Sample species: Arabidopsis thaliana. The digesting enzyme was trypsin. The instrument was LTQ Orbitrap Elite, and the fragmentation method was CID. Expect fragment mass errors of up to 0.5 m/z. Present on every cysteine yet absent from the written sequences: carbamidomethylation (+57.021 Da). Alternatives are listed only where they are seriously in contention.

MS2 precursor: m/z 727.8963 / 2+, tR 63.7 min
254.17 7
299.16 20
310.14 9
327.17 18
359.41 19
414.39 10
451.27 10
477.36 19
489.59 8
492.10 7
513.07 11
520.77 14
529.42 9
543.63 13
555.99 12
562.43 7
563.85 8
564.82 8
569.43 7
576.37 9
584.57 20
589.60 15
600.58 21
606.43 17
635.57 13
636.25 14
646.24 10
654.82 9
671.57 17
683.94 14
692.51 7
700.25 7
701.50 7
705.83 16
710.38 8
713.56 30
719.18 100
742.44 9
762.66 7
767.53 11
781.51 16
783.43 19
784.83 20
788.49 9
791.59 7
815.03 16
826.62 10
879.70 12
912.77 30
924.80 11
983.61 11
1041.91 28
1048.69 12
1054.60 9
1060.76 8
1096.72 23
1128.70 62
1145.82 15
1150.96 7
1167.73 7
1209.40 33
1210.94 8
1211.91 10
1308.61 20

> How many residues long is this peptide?
The peptide has 12 residues.

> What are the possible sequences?
YYSEQAIQIIVK [0.99]

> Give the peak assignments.
299.16 is a2, 327.17 is b2, 359.41 is y3, 414.39 is b3, 600.58 is y5, 671.57 is b5, 713.56 is y6, 719.18 is prec-H2O++, 742.44 is b6, 784.83 is y7, 912.77 is y8, 983.61 is b8, 1041.91 is y9, 1096.72 is b9, 1128.70 is y10

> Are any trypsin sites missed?
Missed cleavages: none.

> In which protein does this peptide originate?
Probable phosphoglucomutase, cytoplasmic 2 (At1g70730, Q9SGC1), residues 66 to 77 (not unique: other genes encoding it, 3).